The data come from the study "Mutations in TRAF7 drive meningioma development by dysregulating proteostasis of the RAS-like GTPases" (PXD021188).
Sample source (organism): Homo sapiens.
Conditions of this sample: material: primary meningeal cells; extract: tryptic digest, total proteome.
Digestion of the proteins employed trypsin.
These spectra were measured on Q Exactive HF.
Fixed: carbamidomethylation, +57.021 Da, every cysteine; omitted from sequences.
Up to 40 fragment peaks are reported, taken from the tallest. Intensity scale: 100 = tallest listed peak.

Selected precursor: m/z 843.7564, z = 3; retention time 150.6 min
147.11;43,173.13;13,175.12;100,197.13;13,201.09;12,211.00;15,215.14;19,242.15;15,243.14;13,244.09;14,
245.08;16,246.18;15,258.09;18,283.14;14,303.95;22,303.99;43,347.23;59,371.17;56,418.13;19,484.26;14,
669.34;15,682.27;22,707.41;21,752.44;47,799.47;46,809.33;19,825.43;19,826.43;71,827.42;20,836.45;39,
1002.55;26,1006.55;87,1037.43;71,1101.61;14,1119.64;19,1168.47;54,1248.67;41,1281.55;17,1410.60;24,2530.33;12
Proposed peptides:
1) MYDYHVLDMIELGIENFVSLK | 99%
Molecular formula: C116H177N25O34S2; Calculated monoisotopic mass: 2528.2331 Da; Precursor mass error: +5.6 ppm; Intensity explained: 43%; Cleavages seen: 10 of 20; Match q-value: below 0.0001; From protein: Ribosome production factor 2 homolog (RPF2, Q9H7B2); Location: 108-128; Observed mass: 2528.247 Da
Peak annotations: 147.11: y1; 347.23: y3; 707.41: y6; 836.45: y7; 1006.55: y9; 1119.64: y10; 1248.67: y11; 809.33: b6; 1037.43: b8; 1168.47: b9; 1281.55: b10; 1410.60: b11; 215.14: y4-17^2; 244.09: internal EN